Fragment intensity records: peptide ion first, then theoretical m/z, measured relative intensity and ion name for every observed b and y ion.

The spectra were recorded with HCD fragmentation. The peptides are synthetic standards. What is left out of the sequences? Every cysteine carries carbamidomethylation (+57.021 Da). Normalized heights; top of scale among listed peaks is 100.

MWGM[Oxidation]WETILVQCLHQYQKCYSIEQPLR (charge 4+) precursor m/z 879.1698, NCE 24
175.119 10 y1
318.127 100 b2
375.149 17 b3
385.256 10 y3
513.314 9 y4
522.184 18 b4
583.287 8 y9^2+
642.357 12 y5
647.335 8 y10^2+
708.263 5 b5
755.441 6 y6
784.053 8 y18^3+
792.896 4 y12^2+
821.747 10 y19^3+
842.473 19 y7
856.925 8 y13^2+
859.442 16 y20^3+
893.124 14 y21^3+
925.454 12 y14^2+
936.139 19 y22^3+
998.165 26 y23^3+
1005.536 12 y8
1047.177 8 y24^3+
1062.012 6 y16^2+
1066.184 88 y25^3+
1126.041 12 y17^2+
1128.210 9 y26^3+
1165.567 10 y9
1175.575 12 y18^2+
1232.117 11 y19^2+

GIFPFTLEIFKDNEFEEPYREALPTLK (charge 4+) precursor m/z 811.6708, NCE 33
147.113 29 y1
171.113 39 b2
260.197 22 y2
318.181 22 b3
458.297 50 y4
594.343 19 y10^2+
658.864 26 y11^2+
742.707 10 y18^3+
780.402 10 y19^3+
796.920 22 y13^2+
823.416 32 y20^3+
861.111 10 y21^3+
861.441 43 y14^2+
894.794 52 y22^3+
918.462 19 y15^2+
943.816 41 y23^3+
975.976 27 y16^2+
976.167 100 y24^3+
1025.190 24 y25^3+
1040.023 22 y17^2+
1113.557 39 y18^2+
1170.099 16 y19^2+
1234.621 18 y20^2+
1291.163 12 y21^2+

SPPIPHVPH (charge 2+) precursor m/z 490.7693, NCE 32
156.077 100 y1
185.092 13 b2
253.130 23 y2
282.145 9 b3
293.658 4 y5^2+
352.198 4 y3
395.229 3 b4
398.727 2 y7^2+
447.253 10 y8^2+
586.310 22 y5
699.394 2 y6
796.446 15 y7

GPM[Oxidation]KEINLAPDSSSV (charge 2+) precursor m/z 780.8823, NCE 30
118.086 2 y1
155.081 1 b2
205.118 13 y2
292.150 3 y3
302.117 2 b3
379.182 4 y4
393.694 1 b7^2+
430.212 5 b4
450.236 2 b8^2+
485.755 2 b9^2+
494.209 1 y5
534.281 1 b10^2+
559.254 6 b5
591.262 100 y6
591.795 1 b11^2+
635.311 1 b12^2+
662.299 29 y7
672.339 11 b6
678.827 1 b13^2+
775.383 2 y8
786.381 6 b7
899.466 16 b8
970.503 45 b9
1182.582 1 b11
1259.648 1 y12
1269.614 1 b12
1356.646 2 b13

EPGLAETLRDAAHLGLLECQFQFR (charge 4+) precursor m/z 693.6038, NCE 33
175.119 23 y1
227.103 2 b2
299.161 5 y4^2+
322.187 36 y2
443.205 13 y6^2+
450.246 68 y3
468.245 11 b5
540.277 9 y13^3+
597.314 100 y4
649.322 2 y10^2+
705.864 3 y11^2+
725.373 47 y5
725.700 7 b20^3+
725.709 7 y18^3+
768.723 15 y19^3+
774.393 5 y12^2+
792.402 48 y20^3+
822.939 3 b16^2+
849.104 27 y22^3+
881.455 4 y23^3+
885.404 55 y6
1014.446 46 y7
1127.530 24 y8
1161.581 4 b21^2+
1240.614 5 y9
1297.636 24 y10
1410.720 8 y11

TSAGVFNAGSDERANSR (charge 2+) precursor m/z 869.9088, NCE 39
175.119 93 y1
189.087 30 b2
262.151 18 y2
317.146 100 b4
376.194 21 y3
416.214 20 b5
447.231 64 y4
531.750 23 y10^2+
588.771 20 y11^2+
732.375 52 y6
805.384 23 b9
1062.492 21 y10

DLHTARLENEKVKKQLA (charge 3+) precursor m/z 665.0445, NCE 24
203.139 17 y2
331.198 13 y3
366.177 68 b3
407.779 28 y7^2+
467.225 17 b4
525.770 14 b9^2+
529.322 27 y9^2+
590.291 23 b10^2+
654.339 45 b11^2+
686.456 25 y6
703.873 25 b12^2+
763.954 28 y13^2+
814.478 100 y14^2+
831.968 24 b14^2+
883.008 45 y15^2+
936.490 21 b8

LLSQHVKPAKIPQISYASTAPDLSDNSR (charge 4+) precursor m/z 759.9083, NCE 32
175.119 5 y1
227.175 6 b2
262.151 3 y2
314.207 1 b3
346.172 1 y6^2+
376.194 16 y3
452.212 73 y8^2+
487.731 5 y9^2+
491.221 9 y4
547.666 2 b15^3+
551.840 2 b10^2+
578.253 34 y5
579.325 6 b5
602.021 3 b16^3+
608.382 5 b11^2+
625.700 3 b17^3+
678.393 13 b6
691.337 39 y6
720.938 4 b13^2+
744.382 1 y21^3+
777.480 7 b14^2+
806.364 25 y7
806.488 3 b7
902.528 8 b16^2+
903.417 100 y8
938.046 9 b17^2+
974.454 6 y9
981.562 4 b18^2+
1032.086 4 b19^2+
1067.605 6 b20^2+
1075.501 3 y10
1162.533 2 y11
1215.757 5 b11

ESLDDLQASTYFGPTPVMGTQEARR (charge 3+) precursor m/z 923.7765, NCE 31
175.119 21 y1
217.082 10 b2
266.154 10 y4^2+
402.257 5 y3
409.217 8 y7^2+
572.798 19 y10^2+
671.848 9 y12^2+
673.304 8 b6
700.359 32 y13^2+
773.893 39 y14^2+
855.425 27 y15^2+
905.949 28 y16^2+
949.465 82 y17^2+
984.983 100 y18^2+
1049.013 75 y19^2+
1105.555 27 y20^2+
1163.068 19 y21^2+
1220.582 25 y22^2+
1223.543 10 b11
1277.124 11 y23^2+

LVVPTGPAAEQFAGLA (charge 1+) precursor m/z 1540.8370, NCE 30
213.160 9 b2
312.228 6 b3
567.350 8 b6
664.403 2 b7
735.440 8 b8
806.477 21 b9
935.520 11 b10
974.494 19 y10
1031.516 19 y11
1063.578 14 b11
1210.647 13 b12
1229.616 100 y13
1281.684 10 b13
1328.684 12 y14
1338.705 10 b14
1451.789 5 b15

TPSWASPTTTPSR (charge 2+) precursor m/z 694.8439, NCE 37
175.119 10 y1
199.108 42 b2
286.140 22 b3
359.204 18 y3
380.203 2 y7^2+
460.251 9 y4
472.219 5 b4
543.256 1 b5
561.299 8 y5
644.320 1 y12^2+
662.347 12 y6
759.400 100 y7
846.432 92 y8
917.469 97 y9
1103.548 39 y10
1190.580 53 y11

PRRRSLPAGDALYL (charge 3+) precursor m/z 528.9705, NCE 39
132.102 25 y1
254.161 4 b2
283.685 1 b4^2+
295.165 26 y2
383.743 1 b6^2+
410.262 2 b3
467.788 2 b8^2+
496.299 9 b9^2+
553.812 100 b10^2+
589.331 57 b11^2+
645.873 28 b12^2+
727.405 3 b13^2+
1177.655 1 b11

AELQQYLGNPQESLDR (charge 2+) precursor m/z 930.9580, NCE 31
175.119 28 y1
201.087 36 b2
290.146 8 y2
314.171 18 b3
403.230 7 y3
442.230 16 b4
490.262 21 y4
570.288 14 b5
619.305 6 y5
733.352 12 b6
844.416 80 y7
903.457 6 b8
958.459 23 y8
1015.480 100 y9
1017.500 11 b9
1128.564 66 y10
1291.628 50 y11
1419.686 25 y12

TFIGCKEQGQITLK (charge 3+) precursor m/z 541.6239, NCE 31
147.113 8 y1
249.123 37 b2
260.197 7 y2
361.245 11 y3
362.207 1 b3
419.229 1 b4
474.329 4 y4
522.806 9 y9^2+
575.271 1 b10^2+
602.387 1 y5
602.821 14 y10^2+
631.332 73 y11^2+
659.409 11 y6
687.874 100 y12^2+
761.408 7 y13^2+
787.467 7 y7
836.397 1 b7
916.510 14 y8
1044.605 5 y9
1204.635 1 y10
1261.657 1 y11